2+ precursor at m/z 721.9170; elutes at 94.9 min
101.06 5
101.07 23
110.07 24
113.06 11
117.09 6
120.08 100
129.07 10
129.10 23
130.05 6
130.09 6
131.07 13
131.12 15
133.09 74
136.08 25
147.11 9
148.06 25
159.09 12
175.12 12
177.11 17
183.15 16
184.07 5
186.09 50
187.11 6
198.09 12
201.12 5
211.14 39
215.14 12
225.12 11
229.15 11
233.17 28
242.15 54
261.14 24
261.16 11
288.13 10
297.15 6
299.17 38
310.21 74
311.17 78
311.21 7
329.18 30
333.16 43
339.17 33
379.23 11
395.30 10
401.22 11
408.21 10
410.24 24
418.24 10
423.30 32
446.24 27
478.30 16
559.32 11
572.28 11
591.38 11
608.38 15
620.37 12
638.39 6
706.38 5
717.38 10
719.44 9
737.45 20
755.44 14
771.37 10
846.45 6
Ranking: {"IQSVPLVIGQFLE": "99%"}
Order not fixed by the main ion series: I1-Q2, V4-L6, I8-Q10
Fragment assignments: 148.06: y1+ | 261.14: y2+ | 408.21: y3+ | 706.38: y6+ | 242.15: b2+ | 329.18: b3+ | 638.39: b6+ | 737.45: b7+ | 130.05: y1-H2O+ | 225.12: b2-NH3+ | 311.17: b3-H2O+ | 410.24: b4-H2O+ | 620.37: b6-H2O+ | 719.44: b7-H2O+ | 299.17: int. IGQ | 310.21: int. VPL | 333.16: int. GQF | 423.30: int. PLVI | 446.24: int. IGQF | 608.38: int. PLVIGQ | 101.07: imm(Q) | 120.08: imm(F)

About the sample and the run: Sample origin: Drosophila melanogaster. Protease used: trypsin. Mass spectrometer: Q Exactive. Fragmentation method: HCD.